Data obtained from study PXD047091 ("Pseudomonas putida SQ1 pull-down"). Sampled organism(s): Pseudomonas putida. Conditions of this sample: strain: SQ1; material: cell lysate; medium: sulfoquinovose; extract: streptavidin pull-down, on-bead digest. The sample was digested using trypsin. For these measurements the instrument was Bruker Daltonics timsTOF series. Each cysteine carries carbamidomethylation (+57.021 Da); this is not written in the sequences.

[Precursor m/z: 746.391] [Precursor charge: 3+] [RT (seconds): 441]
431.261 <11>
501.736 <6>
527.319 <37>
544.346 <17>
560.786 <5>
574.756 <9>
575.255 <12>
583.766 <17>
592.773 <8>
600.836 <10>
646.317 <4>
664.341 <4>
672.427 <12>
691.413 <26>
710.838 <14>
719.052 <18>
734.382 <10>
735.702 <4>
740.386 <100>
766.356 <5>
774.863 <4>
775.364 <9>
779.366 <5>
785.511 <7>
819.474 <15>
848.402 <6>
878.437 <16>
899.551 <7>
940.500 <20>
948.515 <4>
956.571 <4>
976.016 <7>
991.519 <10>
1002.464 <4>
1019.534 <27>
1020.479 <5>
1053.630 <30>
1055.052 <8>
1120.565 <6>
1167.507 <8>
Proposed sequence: QATGPGHVSTTM[+15.9949]PGNIVDVLVK (uncertain, 55%); else QASAPGHVSTTM[+15.9949]PGNIVDVLVK (outside chance, 35%)
Precursor neutral mass: 2236.151 Da
Annotated peaks under the best match:
- 527.319: y(10)^2
- 583.766: b(12)-H2O^2
- 592.773: b(12)^2
- 600.836: y(11)^2
- 672.427: y(6)
- 740.386: parent-H2O^3
- 774.863: b(16)-NH3^2
- 785.511: y(7)
- 899.551: y(8)
- 940.500: y(18)^2
- 956.571: y(9)
- 1019.534: y(20)^2
- 1020.479: b(11)-NH3
- 1053.630: y(10)
- 1055.052: y(21)^2
- 1167.507: b(12)-NH3